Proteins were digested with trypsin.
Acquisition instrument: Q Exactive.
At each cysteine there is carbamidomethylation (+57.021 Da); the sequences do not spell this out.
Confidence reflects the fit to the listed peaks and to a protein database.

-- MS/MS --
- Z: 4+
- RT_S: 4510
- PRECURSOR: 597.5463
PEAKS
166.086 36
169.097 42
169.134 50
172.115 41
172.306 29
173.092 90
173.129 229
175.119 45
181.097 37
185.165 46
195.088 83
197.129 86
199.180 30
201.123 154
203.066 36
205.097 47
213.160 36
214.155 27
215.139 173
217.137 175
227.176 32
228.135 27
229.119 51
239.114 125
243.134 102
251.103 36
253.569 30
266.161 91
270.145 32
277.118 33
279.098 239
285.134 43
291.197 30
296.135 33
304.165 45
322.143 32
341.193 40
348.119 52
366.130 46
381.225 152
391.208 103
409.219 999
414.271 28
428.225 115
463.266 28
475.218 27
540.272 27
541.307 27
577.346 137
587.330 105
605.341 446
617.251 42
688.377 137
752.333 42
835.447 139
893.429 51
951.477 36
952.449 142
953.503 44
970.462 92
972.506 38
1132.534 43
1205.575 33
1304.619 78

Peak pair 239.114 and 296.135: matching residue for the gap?
Taking the difference yields 57.021, in agreement with glycine (G), residue mass 57.021.

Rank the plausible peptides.
HTGLPVYDSITACHFFISGHK
Match probability: 99%

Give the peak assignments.
PV-CO internal 169.134 | TA internal 173.092 | SI-CO internal 173.129 | GH internal 195.088 | PV internal 197.129 | SI internal 201.123 | DS internal 203.066 | IT internal 215.139 | b2 239.114 | YD-CO internal 251.103 | y2-H2O 266.161 | YD internal 279.098 | HF internal 285.134 | b3 296.135 | y3 341.193 | YDS-H2O internal 348.119 | YDS internal 366.130 | a4 381.225 | b4-H2O 391.208 | b4 409.219 | y4 428.225 | PVYD internal 475.218 | y5 541.307 | a6 577.346 | b6-H2O 587.330 | b6 605.341 | y6 688.377 | y7 835.447 | b9-H2O 952.449 | b9 970.462 | y8 972.506 | y9 1132.534 | y11 1304.619

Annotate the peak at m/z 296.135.
The m/z 296.135 peak is b3, meaning the first 3 residues (HTG), charge 1+.

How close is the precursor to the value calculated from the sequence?
Calc. m/z 597.5455, error +1.4 ppm.